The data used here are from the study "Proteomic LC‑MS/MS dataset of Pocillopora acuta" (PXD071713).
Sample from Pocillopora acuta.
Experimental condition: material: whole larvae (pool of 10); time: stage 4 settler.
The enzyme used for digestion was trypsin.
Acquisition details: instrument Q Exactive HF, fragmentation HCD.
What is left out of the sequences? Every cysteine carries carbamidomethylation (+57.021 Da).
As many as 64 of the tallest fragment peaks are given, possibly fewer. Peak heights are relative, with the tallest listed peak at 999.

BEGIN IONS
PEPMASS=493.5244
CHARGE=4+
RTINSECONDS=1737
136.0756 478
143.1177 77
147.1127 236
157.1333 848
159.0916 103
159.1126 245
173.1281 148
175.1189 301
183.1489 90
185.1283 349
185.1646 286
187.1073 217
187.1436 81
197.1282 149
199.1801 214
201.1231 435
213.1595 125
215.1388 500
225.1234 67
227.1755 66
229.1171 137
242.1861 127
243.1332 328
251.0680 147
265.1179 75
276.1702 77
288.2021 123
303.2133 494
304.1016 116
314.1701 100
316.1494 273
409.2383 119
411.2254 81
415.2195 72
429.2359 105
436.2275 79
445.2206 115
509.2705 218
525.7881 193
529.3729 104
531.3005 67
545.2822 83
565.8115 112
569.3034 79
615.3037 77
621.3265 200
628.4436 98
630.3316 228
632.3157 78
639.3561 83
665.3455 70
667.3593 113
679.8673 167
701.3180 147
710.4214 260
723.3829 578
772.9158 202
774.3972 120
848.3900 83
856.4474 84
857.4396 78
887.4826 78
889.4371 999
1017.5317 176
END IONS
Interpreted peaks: 175.1189 = y1+, 303.2133 = y2+, 889.4371 = y8+, 445.2206 = y8++, 1017.5317 = y9+, 509.2705 = y9++, 565.8115 = y10++, 630.3316 = y11++, 679.8673 = y12++, 723.3829 = y13++, 772.9158 = y14++, 185.1283 = b2+, 314.1701 = b3+, 621.3265 = y11-H2O++, 157.1333 = a2+, 159.1126 = VS-CO internal, 185.1646 = LV-CO internal, 187.1073 = VS internal, 201.1231 = VE-CO internal, 213.1595 = LV internal, 215.1388 = LE-CO internal, 225.1234 = LE-H2O internal, 229.1171 = VE internal, 242.1861 = IK internal, 243.1332 = LE internal, 316.1494 = SVE internal, 415.2195 = VSVE internal, 429.2359 = ELVS internal
Possible identities:
- ALELVSVEIKPSSEADKR | 99%
Formula: C85H147N23O30
Calculated monoisotopic mass: 1970.0684 Da
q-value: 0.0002
Residues the ladder does not order: A1-L2, P11-D16